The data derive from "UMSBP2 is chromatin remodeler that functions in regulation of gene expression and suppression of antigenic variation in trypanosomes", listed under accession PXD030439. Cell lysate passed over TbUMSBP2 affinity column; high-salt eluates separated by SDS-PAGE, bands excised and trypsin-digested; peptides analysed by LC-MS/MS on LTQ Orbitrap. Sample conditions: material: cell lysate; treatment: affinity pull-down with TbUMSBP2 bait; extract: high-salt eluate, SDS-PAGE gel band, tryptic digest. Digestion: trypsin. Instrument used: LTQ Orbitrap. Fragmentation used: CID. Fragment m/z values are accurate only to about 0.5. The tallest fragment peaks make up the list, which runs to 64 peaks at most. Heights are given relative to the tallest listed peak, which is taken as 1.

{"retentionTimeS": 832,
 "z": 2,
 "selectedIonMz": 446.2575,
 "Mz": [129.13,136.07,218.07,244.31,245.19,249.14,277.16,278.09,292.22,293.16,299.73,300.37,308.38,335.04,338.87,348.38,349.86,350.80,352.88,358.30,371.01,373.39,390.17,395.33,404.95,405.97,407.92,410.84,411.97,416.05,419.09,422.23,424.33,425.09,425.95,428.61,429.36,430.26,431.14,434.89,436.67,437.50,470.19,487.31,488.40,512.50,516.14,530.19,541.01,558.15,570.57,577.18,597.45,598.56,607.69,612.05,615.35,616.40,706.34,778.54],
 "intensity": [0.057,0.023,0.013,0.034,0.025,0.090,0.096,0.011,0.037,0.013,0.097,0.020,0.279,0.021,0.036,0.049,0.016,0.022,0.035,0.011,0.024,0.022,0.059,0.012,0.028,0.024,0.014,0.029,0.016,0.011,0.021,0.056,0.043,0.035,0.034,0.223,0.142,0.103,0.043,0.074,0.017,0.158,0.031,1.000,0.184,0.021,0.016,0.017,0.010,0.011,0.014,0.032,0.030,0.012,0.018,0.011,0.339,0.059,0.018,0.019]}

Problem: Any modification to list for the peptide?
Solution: No, nothing to report.

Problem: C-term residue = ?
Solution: Arginine, written R.

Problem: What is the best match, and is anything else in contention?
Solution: LYKPQSR
How sure: 95%

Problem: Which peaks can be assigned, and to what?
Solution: 487.31 is y4, 615.35 is y5, 308.38 is y5++, 488.40 is y4 iso1, 437.50 is parent-H2O++, 277.16 is b2, 249.14 is a2, 616.40 is y5 iso1, 390.17 is y3, 470.19 is y4-NH3, 597.45 is y5-H2O, 136.07 is immonium Y, 598.56 is y5-H2O iso1

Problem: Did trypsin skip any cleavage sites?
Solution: No missed cleavages.

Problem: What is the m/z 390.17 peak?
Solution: It is y3 at m/z 390.17: the last 3 residues (QSR), charge 1+.